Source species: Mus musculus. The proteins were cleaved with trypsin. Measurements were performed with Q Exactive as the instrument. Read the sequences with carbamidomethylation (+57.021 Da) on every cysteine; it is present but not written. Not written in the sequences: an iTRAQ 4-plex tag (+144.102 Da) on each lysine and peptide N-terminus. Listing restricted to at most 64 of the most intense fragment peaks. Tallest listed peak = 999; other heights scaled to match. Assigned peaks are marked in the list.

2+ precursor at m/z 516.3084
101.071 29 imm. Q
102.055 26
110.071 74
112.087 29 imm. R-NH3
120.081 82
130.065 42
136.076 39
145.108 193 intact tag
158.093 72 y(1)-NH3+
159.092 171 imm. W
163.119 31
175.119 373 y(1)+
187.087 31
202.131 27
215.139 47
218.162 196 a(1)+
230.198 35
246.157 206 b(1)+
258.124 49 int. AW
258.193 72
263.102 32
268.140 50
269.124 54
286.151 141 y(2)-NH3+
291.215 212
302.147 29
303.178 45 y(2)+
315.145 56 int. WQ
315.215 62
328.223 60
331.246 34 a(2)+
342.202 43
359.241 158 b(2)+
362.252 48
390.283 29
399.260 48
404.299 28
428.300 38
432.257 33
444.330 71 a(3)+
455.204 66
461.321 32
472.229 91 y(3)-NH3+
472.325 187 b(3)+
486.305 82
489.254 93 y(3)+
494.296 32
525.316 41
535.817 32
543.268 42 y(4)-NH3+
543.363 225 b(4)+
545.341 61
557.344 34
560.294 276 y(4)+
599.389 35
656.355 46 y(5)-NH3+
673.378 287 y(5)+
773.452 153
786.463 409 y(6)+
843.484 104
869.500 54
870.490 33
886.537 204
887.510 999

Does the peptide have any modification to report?
No modification to report.

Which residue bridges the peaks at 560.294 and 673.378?
They sit 113.084 apart, and that matches leucine or isoleucine (L/I) (residue mass 113.084).

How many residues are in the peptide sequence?
Residues: 7.

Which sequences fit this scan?
TLLAWQR (very high)

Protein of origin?
Phospholipase B-like 1 (Plbd1, Q8VCI0), residues 320 to 326.

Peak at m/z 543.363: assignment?
m/z 543.363, ion b(4)+, the first 4 residues (TLLA), charge 1+.